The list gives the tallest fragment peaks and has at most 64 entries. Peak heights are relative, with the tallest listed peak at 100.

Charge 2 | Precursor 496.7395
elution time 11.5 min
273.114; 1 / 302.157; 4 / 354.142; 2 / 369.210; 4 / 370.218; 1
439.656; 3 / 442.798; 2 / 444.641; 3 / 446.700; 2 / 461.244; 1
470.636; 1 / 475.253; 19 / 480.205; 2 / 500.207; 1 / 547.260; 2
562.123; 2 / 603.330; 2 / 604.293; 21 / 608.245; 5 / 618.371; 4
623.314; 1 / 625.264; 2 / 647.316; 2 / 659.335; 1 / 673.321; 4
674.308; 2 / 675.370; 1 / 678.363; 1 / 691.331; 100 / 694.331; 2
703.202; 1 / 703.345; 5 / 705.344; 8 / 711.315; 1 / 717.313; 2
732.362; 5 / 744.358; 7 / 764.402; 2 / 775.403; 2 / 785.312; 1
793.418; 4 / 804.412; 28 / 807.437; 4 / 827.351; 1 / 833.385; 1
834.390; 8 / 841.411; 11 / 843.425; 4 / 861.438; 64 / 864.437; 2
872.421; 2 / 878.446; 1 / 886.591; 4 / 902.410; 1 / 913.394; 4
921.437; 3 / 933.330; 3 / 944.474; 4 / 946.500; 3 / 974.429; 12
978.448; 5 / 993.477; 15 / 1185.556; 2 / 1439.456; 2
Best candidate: MGLSEAQTR
ID confidence: confident, 99%
Alternative assignments: n/a
Molecular formula: C39H69N13O15S
Calculated monoisotopic mass: 991.4757 Da
Mass error: -11.3 ppm
Explained intensity: 59%
Backbone bonds with an ion: 6 of 8
Taxon: Periconia digitata
Ions assigned:
302.16  b3
475.25  y4
500.21  b5-18
604.29  y5
673.32  y6-18
674.31  y6-17
691.33  y6
717.31  b7
804.41  y7
843.43  y8-18
861.44  y8

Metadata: organism=Periconia digitata. The sample: strain: Y3 (CNCM I-4278); material: mycelium. Enzyme: trypsin. These spectra were measured on timsTOF Pro.